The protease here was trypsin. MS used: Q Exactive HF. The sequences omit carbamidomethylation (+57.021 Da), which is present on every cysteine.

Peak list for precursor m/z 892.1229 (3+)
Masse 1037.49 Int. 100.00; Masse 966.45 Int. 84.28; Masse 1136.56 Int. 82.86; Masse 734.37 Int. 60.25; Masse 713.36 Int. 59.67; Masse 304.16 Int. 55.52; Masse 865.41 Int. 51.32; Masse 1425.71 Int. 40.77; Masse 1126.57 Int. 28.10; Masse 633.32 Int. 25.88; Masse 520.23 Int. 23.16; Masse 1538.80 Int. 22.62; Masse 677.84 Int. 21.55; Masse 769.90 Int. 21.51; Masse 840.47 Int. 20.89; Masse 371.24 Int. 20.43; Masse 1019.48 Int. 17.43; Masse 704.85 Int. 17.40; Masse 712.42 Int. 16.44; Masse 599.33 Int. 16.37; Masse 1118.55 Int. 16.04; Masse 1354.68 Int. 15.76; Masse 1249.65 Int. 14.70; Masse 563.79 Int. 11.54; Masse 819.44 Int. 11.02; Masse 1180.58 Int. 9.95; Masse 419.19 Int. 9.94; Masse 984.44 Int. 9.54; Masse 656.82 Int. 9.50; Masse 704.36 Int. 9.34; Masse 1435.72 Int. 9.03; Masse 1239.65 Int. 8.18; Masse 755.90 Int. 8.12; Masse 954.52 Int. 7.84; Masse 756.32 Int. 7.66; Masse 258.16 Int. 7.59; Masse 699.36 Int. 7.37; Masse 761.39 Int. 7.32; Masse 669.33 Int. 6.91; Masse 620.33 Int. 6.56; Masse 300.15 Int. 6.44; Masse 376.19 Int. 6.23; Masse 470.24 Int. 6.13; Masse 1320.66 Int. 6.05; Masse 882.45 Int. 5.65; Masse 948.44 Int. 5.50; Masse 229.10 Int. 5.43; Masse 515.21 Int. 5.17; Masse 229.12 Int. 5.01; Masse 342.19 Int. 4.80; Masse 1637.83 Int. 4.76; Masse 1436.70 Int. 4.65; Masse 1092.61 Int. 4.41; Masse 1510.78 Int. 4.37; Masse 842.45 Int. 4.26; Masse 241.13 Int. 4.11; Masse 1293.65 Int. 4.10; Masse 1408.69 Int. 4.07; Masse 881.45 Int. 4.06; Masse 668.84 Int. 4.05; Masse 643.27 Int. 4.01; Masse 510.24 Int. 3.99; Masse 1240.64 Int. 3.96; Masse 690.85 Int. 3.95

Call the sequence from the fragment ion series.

Precursor neutral mass is 2673.347 Da (m/z 892.1229, charge state 3+).

We read the y series from the C-terminus, starting from water plus a proton (19.018):
y2 304.16: +285.14 = maybe E + R, or V + W; order not shown
y3 419.19: +115.03 = D
y4 520.23: +101.04 = T
y5 633.32: +113.09 = L/I
y6 734.37: +101.05 = T
y7 865.41: +131.04 = M
y8 966.45: +101.04 = T
y9 1037.49: +71.04 = A
y10 1136.56: +99.07 = V
y11 1249.65: +113.09 = L/I
y(n) 1435.72: +186.07 = maybe W, or A + D, or E + G; order not shown
From the last y ion to the intact peptide (MH+): 1238.63 = an unread stretch

Series: b; read from: N-terminus; start: a proton (1.007):
b2 258.16: +257.15 = maybe E + K, or R + T; order not shown
b3 371.24: +113.08 = L/I
b5 599.33: +228.09 = maybe M + P, or N + N; order not shown
b6 712.42: +113.09 = L/I
b7 840.47: +128.05 = Q
b8 954.52: +114.05 = N
b10 1126.57: +172.05 = maybe D + G; order not shown
b11 1239.65: +113.08 = L/I
b12 1354.68: +115.03 = D
b13 1425.71: +71.03 = A
b14 1538.80: +113.09 = L/I

These singly charged ions give only part of the sequence: {257.15}L{228.09}LQN{172.05}LDALVATMTLTD{285.14}. Read L as L or I.

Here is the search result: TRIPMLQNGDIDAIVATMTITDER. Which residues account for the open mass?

257.15: TR, 257.149 by calculation
228.09: PM, 228.093 by calculation
172.05: GD, 172.048 by calculation
285.14: ER, 285.144 by calculation
Calculated mass 2673.347 Da; observed 2673.347 Da.

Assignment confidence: secure, 99%
Assigned peaks: 229.10 internal-PM; 229.12 internal-DI; 241.13 b2-NH3; 258.16 b2; 300.15 internal-IDA; 304.16 y2; 342.19 internal-IPM; 371.24 b3; 419.19 y3; 470.24 internal-PMLQ; 510.24 y9-H2O^2; 520.23 y4; 563.79 b10^2; 599.33 b5; 620.33 b11^2; 633.32 y5; 668.84 b12-H2O^2; 669.33 b12-NH3^2; 677.84 b12^2; 704.36 b13-H2O^2; 704.85 b13-NH3^2; 712.42 b6; 713.36 b13^2; 734.37 y6; 761.39 b14-NH3^2; 769.90 b14^2; 819.44 b15^2; 840.47 b7; 865.41 y7; 948.44 y8-H2O; 954.52 b8; 966.45 y8; 1019.48 y9-H2O; 1037.49 y9; 1118.55 y10-H2O; 1126.57 b10; 1136.56 y10; 1239.65 b11; 1249.65 y11; 1354.68 b12; 1408.69 b13-NH3; 1425.71 b13; 1435.72 y13; 1538.80 b14